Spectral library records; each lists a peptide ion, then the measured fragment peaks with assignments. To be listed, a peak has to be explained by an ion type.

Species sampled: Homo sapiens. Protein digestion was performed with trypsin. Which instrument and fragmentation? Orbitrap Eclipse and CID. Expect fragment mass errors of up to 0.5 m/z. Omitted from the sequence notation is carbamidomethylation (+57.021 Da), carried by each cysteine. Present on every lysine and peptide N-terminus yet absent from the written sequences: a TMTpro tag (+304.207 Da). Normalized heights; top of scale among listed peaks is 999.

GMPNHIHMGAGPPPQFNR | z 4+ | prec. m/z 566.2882
379.9 91 y6²⁺
428.4 237 y7²⁺
436.3 39 y3
451.3 90 b10³⁺
470.1 366 b11³⁺
477.8 32 b6²⁺
502.5 378 b12³⁺
661.4 336 y5
662.4 133 y5+i
676.1 98 b10²⁺
704.6 999 b11²⁺
758.4 248 y6
759.4 132 y6+i
855.5 20 y7
Estimated confidence: 0.99

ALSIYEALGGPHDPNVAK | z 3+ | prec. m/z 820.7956
451.3 410 y1
522.4 443 y2
591.5 213 y8²⁺ or y14³⁺
619.7 236 y9²⁺
648.4 429 y10²⁺
671.4 213 b4-H2O
740.7 165 y12²⁺
748.5 194 b12-H2O²⁺
757.4 279 b12²⁺
806.1 212 b13-H2O²⁺
832.5 999 y5
886.5 155 y14²⁺
920.4 147 b15²⁺
947.6 357 y6
981.6 370 b6
1005.5 218 b17²⁺
1052.6 402 b7
1165.7 514 b8
1166.6 161 b8+i
1222.7 272 b9
1279.7 313 b10
1628.9 221 b13
Estimated confidence: 0.99

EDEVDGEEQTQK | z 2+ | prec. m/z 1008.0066
892.5 999 b5
1123.8 850 y7
1335.5 528 b9
1337.7 272 y9
1466.8 212 y10
1564.7 272 b11
Estimated confidence: 0.95